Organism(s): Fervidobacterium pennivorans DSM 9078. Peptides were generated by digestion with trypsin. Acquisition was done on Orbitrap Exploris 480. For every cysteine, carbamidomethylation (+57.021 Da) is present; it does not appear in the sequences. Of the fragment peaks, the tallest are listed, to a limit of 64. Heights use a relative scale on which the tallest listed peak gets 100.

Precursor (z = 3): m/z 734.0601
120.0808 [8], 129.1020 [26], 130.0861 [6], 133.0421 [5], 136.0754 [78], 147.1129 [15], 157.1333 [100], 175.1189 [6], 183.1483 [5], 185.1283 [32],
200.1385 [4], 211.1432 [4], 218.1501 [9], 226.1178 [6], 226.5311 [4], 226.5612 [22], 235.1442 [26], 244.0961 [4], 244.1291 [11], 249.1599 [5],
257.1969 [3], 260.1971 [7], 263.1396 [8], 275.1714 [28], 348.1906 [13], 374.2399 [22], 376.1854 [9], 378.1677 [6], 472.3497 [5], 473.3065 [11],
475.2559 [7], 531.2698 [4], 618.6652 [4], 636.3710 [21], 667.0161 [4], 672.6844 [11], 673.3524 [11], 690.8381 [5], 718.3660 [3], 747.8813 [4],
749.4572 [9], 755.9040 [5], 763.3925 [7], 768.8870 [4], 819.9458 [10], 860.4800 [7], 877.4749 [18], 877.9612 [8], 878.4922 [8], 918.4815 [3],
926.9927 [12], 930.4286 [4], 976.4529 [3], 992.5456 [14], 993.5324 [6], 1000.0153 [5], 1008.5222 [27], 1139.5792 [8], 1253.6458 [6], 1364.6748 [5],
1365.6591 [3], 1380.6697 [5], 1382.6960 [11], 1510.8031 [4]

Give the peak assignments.
147.1129 is y1 +K, 218.1501 is y2 +A, 275.1714 is y3 +G, 374.2399 is y4 +V, 473.3065 is y5 +V, 636.3710 is y6 +Y, 749.4572 is y7 +L, 992.5456 is y9 +DQ, 1253.6458 is y11 +NF, 1382.6960 is y12 +E, 1510.8031 is y13 +K, 755.9040 is y13^2+, 819.9458 is y14^2+ +K, 926.9927 is y16^2+ +VD, 1008.5222 is y17^2+ +Y, 672.6844 is y17^3+, 185.1283 is b2 +AI, 348.1906 is b3 +Y, 129.1020 is y1-H2O, 130.0861 is y1-NH3, 200.1385 is y2-H2O, 860.4800 is y8-NH3, 1364.6748 is y12-H2O, 1365.6591 is y12-NH3, 918.4815 is y16-NH3^2+, 1000.0153 is y17-NH3^2+, 673.3524 is b6-NH3, 157.1333 is a2, 235.1442 is internal-YV-CO, 244.1291 is internal-DK, 257.1969 is internal-KK, 263.1396 is internal-YV, 378.1677 is internal-YVD, 120.0808 is imm(F), 136.0754 is imm(Y)

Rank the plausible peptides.
1. AIYVDKKENFDQLYVVGAK, very strong